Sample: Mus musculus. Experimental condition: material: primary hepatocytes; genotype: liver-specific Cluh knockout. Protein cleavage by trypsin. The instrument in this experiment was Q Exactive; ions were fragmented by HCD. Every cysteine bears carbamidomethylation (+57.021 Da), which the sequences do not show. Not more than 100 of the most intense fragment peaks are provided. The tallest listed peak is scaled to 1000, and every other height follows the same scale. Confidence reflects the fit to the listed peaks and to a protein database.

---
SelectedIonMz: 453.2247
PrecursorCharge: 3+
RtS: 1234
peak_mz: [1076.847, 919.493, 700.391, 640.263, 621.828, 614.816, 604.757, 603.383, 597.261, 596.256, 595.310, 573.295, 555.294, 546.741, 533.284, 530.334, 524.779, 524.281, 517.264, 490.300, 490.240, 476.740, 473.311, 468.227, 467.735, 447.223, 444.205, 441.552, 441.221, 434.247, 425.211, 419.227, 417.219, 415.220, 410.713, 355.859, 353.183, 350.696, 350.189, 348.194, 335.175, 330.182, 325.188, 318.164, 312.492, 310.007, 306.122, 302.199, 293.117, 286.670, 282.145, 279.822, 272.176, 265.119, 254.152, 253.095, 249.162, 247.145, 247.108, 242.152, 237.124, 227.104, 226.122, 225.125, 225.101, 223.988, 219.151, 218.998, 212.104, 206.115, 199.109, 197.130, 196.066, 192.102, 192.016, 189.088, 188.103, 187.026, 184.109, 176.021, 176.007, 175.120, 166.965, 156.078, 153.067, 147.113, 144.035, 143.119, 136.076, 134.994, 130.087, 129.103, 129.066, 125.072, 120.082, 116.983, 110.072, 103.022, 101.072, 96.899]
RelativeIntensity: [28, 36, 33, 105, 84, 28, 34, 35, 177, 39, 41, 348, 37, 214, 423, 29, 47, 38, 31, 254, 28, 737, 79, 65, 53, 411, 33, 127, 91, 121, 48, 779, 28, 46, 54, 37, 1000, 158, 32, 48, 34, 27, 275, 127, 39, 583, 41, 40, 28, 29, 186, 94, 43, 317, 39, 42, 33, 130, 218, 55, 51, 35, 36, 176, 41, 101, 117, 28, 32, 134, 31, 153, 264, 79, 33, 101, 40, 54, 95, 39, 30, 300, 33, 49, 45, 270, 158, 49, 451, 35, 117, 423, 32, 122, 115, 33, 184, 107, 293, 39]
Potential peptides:
#1 EYLDHQSGRPR	firm
Modifications: none
Precursor mass error: -0.9 ppm
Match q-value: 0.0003
Organism: Mus musculus
Precursor neutral mass: 1356.652 Da
Stretches of unproven order: S7-R9
Ions assigned: y1 (175.120); y2 (272.176); y5++ (286.670); y6 (700.391); y6++ (350.696); y7++ (419.227); y8++ (476.740); y8+++ (318.164); y9++ (533.284); y9+++ (355.859); y10++ (614.816); b2 (293.117); y5-NH3 (555.294); y7-NH3++ (410.713); y8-H2O++ (467.735); y8-NH3++ (468.227); y9-H2O++ (524.281); a2 (265.119); p-H2O+++ (447.223); Imm-Q (101.072); Imm-H (110.072); Imm-Y (136.076); y9-H2O++ 13C (524.779)